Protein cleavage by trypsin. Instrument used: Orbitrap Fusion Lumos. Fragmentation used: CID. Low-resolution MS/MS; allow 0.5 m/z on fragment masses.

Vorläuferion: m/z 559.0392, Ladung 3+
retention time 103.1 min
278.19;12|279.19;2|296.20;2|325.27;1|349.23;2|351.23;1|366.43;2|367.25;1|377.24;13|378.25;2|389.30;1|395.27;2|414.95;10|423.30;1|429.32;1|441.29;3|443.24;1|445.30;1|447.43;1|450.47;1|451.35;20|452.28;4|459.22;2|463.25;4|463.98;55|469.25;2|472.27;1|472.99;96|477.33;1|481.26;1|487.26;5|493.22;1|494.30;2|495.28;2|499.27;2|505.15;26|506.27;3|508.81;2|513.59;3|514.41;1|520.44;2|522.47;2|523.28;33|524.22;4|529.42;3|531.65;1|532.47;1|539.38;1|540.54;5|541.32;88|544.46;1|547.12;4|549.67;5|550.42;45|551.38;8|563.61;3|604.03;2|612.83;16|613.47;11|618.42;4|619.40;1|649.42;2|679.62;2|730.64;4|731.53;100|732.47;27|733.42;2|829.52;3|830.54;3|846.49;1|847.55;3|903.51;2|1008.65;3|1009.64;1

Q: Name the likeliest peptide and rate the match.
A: (+304.21)-SLLLPPTVVK(+304.21)
Confidence in the match: confident

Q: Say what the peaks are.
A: 451.35 is y1 +K(+304.21) | 550.42 is y2 +V | 847.55 is y5 +PTV | 472.99 is y6++ +P | 529.42 is y7++ +L | 618.42 is b3 +(+304.21)-SLL | 731.53 is b4 +L | 414.95 is b5++ +P | 563.61 is b8++ +PTV | 612.83 is b9++ +V | 830.54 is y5-NH3 | 487.26 is b2-H2O | 1008.65 is b7-H2O | 505.15 is b7-H2O++ | 604.03 is b9-H2O++ | 452.28 is y1 iso1 | 551.38 is y2 iso1 | 619.40 is b3 iso1 | 1009.64 is b7-H2O iso1

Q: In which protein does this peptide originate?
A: Alpha-1-inhibitor 3 (A1i3, P14046), residues 935 to 944; number of other genes with the same peptide: 3.

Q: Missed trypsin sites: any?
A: None.

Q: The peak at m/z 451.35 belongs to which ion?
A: m/z 451.35 is due to y1, that is, the last residue (K), charge 1+.

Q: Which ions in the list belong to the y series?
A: y1, y2, y5, y6 and y7.